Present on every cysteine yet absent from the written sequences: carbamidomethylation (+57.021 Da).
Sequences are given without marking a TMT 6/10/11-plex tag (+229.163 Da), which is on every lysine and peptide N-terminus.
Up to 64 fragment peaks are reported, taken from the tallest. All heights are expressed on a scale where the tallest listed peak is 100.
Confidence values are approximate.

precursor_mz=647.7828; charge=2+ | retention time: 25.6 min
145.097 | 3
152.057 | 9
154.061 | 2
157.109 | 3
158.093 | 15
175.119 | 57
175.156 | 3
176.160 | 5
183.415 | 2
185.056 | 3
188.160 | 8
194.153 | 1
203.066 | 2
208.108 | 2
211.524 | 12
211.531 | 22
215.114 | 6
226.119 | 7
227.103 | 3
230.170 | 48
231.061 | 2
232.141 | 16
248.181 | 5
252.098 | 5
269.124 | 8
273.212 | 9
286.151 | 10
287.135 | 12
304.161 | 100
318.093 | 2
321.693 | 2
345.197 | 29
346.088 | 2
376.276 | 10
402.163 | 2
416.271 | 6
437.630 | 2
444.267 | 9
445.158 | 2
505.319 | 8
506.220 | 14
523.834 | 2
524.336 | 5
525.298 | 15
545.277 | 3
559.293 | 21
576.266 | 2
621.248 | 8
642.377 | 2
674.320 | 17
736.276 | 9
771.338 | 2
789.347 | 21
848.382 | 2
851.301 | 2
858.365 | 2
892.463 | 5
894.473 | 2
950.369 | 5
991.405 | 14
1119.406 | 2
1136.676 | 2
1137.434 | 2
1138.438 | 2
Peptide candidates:
#1 DVDDDSDER (99%)
Mods: only the fixed ones; Theoretical neutral mass: 1293.5524 Da; Share of listed intensity explained: 68%; Source protein: ATP-binding cassette sub-family F member 1 (Abcf1, Q6P542); Residues: 85-93; Species: Mus musculus; Order not shown by the fragments: S6-D7
Assignments:
145.097 | 3 = n/a
152.057 | 9 = n/a
154.061 | 2 = n/a
157.109 | 3 = y1-H2O
158.093 | 15 = y1-NH3
175.119 | 57 = y1
175.156 | 3 = n/a
176.160 | 5 = n/a
183.415 | 2 = n/a
185.056 | 3 = int DS-H2O
188.160 | 8 = n/a
194.153 | 1 = n/a
203.066 | 2 = int DS
208.108 | 2 = n/a
211.524 | 12 = n/a
211.531 | 22 = n/a
215.114 | 6 = n/a
226.119 | 7 = n/a
227.103 | 3 = n/a
230.170 | 48 = whole tag
231.061 | 2 = int DD
232.141 | 16 = n/a
248.181 | 5 = n/a
252.098 | 5 = n/a
269.124 | 8 = n/a
273.212 | 9 = n/a
286.151 | 10 = y2-H2O
287.135 | 12 = y2-NH3
304.161 | 100 = y2
318.093 | 2 = int DDS
321.693 | 2 = n/a
345.197 | 29 = b1
346.088 | 2 = int DDD
376.276 | 10 = n/a
402.163 | 2 = y3-NH3
416.271 | 6 = a2
437.630 | 2 = n/a
444.267 | 9 = b2
445.158 | 2 = int VDDD
505.319 | 8 = n/a
506.220 | 14 = y4
523.834 | 2 = n/a
524.336 | 5 = n/a
525.298 | 15 = n/a
545.277 | 3 = n/a
559.293 | 21 = b3
576.266 | 2 = n/a
621.248 | 8 = y5
642.377 | 2 = n/a
674.320 | 17 = b4
736.276 | 9 = y6
771.338 | 2 = b5-H2O
789.347 | 21 = b5
848.382 | 2 = n/a
851.301 | 2 = y7
858.365 | 2 = b6-H2O
892.463 | 5 = n/a
894.473 | 2 = n/a
950.369 | 5 = y8
991.405 | 14 = b7
1119.406 | 2 = n/a
1136.676 | 2 = n/a
1137.434 | 2 = n/a
1138.438 | 2 = n/a

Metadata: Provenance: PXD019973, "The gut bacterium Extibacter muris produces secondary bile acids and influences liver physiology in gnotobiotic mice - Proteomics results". The biological material was derived from Mus musculus. Sample details: material: liver. Proteins were cut into peptides with trypsin. The mass spectrometer was Q Exactive HF.